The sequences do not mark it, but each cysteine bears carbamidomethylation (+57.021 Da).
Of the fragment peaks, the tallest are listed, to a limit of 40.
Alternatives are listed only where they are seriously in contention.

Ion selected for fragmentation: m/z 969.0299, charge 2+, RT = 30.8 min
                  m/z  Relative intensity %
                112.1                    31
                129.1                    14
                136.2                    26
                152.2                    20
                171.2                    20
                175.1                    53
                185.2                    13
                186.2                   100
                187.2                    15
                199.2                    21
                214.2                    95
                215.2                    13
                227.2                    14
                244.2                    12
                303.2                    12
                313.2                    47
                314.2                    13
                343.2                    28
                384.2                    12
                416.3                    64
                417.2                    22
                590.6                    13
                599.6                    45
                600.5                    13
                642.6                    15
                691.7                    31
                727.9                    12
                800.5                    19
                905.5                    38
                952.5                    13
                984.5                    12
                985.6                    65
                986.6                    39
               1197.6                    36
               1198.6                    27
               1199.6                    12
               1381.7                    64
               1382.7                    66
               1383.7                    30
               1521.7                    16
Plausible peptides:
- NVVAGDPSPDGQGTLLIKR: 0.99
PTMs: none | Calculated monoisotopic mass: 1936.0378 Da | Error: +3.8 ppm | Backbone bonds with an ion: 10 of 18
Peak annotations: 186.2 = a(2), 214.2 = b(2), 1382.7 = y(13) iso1, 985.6 = y(9), 416.3 = y(3), 1381.7 = y(13), 175.1 = y(1), 313.2 = b(3), 599.6 = y(11)++, 986.6 = y(9) iso1, 1197.6 = y(11), 691.7 = y(13)++, 1198.6 = y(11) iso1, 417.2 = y(3) iso1, 800.5 = y(7), 1521.7 = b(16), 642.6 = y(5) or y(12)++, 952.5 = b(10), 590.6 = y(11)-H2O++, 303.2 = y(2), 384.2 = b(4)

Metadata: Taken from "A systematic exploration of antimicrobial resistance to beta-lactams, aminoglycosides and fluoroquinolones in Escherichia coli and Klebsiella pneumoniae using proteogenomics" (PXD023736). The sample derives from Escherichia coli. Conditions of this sample: material: cell pellet; medium: Mueller-Hinton II broth; time: overnight culture. Protein cleavage by trypsin. Note that the data were acquired on Orbitrap Fusion Lumos with HCD fragmentation. MS2 resolution: low (0.5 m/z tolerance).